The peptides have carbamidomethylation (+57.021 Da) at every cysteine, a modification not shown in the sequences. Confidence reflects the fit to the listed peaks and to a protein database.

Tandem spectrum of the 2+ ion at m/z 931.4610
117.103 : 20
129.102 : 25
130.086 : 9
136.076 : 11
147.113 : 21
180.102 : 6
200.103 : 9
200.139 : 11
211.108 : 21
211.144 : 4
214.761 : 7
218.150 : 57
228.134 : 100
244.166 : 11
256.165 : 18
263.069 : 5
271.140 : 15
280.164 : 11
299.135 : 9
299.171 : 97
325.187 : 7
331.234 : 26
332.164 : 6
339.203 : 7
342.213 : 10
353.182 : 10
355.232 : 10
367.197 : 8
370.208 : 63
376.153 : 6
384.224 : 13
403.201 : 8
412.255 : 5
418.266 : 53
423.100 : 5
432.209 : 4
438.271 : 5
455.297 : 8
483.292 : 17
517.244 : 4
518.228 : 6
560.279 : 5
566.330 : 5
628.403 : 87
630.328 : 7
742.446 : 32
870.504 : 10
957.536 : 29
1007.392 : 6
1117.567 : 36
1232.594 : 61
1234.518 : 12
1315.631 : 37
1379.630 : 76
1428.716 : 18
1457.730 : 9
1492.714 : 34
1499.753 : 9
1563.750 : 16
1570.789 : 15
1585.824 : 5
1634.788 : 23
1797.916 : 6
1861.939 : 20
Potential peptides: {"VQAAIM(ox)DCSQNPLSIAK": 0.99}
Mods: oxidation on M6
Elemental formula: C77H132N22O27S2
Precursor mass error: +0.0 ppm
Intensity explained: 87%
Cleavages seen: 14 of 16
Measured neutral mass: 1860.907 Da
Order not fixed by the main ion series: V1-Q2, P12-L13
Peak identities: {"y1 +K": 147.113, "y2 +A": 218.150, "y3 +I": 331.234, "y4 +S": 418.266, "y6 +PL": 628.403, "y7 +N": 742.446, "y8 +Q": 870.504, "y9 +S": 957.536, "y10 +C": 1117.567, "y11 +D": 1232.594, "y12 +M(ox)": 1379.630, "y13 +I": 1492.714, "y14 +A": 1563.750, "y15 +A": 1634.788, "b2 +VQ": 228.134, "b3 +A": 299.171, "b4 +A": 370.208, "b5 +I": 483.292, "b6 +M(ox)": 630.328, "b11": 1234.518, "y1-H2O": 129.102, "y1-NH3": 130.086, "y12-CH4SO": 1315.631, "y13-CH4SO": 1428.716, "y14-CH4SO": 1499.753, "y15-CH4SO": 1570.789, "b2-NH3": 211.108, "b4-NH3": 353.182, "b6-CH4SO": 566.330, "a2": 200.139, "a4": 342.213, "a5": 455.297, "int QA": 200.103, "int PL": 211.144, "int AAI": 256.165, "int M(ox)D": 263.069, "int QAA": 271.140, "int NPL": 325.187, "int AIM(ox)": 332.164, "int IM(ox)D": 376.153, "int QAAI": 384.224, "int AAIM(ox)": 403.201, "int M(ox)DC": 423.100}

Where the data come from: Organism of origin: Nicotiana benthamiana. Sample details: material: leaf; extract: streptavidin-enriched biotinylated proteins; treatment: biotin labelling; method: Q Exactive HF, top7; pooled peak list. Enzymatic digestion was performed using trypsin. The software merged each recognised isotope cluster into one peak at charge 1.